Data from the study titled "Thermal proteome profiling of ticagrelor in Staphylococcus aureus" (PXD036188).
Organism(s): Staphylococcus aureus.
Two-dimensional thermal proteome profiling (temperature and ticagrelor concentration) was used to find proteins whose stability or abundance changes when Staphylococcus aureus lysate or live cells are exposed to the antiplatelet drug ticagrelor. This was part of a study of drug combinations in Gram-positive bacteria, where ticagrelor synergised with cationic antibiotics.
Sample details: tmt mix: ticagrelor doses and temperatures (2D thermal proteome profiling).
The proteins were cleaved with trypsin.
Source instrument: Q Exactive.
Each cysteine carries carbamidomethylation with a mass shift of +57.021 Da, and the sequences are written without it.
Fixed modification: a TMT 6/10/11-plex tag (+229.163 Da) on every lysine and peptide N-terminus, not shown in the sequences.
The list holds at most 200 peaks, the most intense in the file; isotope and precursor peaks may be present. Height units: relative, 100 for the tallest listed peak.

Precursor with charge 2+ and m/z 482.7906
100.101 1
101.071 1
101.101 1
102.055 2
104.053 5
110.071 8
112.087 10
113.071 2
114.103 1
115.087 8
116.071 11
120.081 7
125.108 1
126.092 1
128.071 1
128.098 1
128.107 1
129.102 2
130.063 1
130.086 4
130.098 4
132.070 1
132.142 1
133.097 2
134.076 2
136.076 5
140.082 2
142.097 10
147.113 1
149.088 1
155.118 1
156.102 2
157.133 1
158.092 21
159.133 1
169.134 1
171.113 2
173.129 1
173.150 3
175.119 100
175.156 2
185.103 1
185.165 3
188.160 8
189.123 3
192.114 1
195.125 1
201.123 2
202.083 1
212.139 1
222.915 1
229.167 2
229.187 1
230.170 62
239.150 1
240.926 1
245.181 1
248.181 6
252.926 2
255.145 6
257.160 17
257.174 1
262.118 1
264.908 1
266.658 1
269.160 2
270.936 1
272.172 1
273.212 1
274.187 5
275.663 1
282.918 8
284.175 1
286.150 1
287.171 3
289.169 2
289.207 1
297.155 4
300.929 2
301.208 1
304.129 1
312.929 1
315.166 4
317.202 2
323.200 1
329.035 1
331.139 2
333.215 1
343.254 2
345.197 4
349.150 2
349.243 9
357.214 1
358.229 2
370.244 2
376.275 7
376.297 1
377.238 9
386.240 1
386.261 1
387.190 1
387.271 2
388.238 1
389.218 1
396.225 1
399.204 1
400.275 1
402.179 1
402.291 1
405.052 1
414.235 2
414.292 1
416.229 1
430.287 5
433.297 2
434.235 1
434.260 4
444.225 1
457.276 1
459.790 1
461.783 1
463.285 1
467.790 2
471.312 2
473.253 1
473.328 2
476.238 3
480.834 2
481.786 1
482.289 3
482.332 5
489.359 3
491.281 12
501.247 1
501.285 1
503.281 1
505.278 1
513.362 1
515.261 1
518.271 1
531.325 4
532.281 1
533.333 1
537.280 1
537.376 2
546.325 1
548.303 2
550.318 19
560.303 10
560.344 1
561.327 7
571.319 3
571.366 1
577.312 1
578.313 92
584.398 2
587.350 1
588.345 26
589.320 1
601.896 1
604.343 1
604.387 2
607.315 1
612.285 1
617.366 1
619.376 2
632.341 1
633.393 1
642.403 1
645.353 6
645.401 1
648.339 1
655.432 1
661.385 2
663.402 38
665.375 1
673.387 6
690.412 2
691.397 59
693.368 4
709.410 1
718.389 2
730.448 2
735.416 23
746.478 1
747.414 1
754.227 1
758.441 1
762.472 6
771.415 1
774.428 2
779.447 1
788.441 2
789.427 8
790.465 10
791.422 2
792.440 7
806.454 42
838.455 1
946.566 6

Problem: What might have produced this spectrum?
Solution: FGGSIVR [confident]

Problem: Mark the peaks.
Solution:
- Imm-R-NH3, 112.09
- Imm-F, 120.08
- y1-NH3, 158.09
- internal-SI-CO, 173.13
- y1, 175.12
- internal-SI, 201.12
- internal-GGS, 202.08
- cleaved tag, 230.17
- y2-NH3, 257.16
- y2, 274.19
- internal-GGSI, 315.17
- a1, 349.24
- internal-GSIV, 357.21
- y3-NH3, 370.24
- b1, 377.24
- y3, 387.27
- b2, 434.26
- y4-NH3, 457.28
- a3, 463.29
- b3, 491.28
- y5, 531.33
- a4, 550.32
- b4-H2O, 560.30
- y6-NH3, 571.32
- b4, 578.31
- y6, 588.35
- a5, 663.40
- b5-H2O, 673.39
- b5, 691.40
- a6, 762.47
- b6, 790.47

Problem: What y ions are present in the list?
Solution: y1, y2, y3, y5 and y6.

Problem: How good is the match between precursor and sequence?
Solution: m/z (calc) = 482.7925; error = -3.9 ppm.

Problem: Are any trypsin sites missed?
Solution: Missed cleavages: none.

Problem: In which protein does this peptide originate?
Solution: TrkA family potassium uptake protein (G0004_01555, A0A6B5TTI0), residues 13 to 19; the same sequence is also encoded elsewhere (other genes: 5).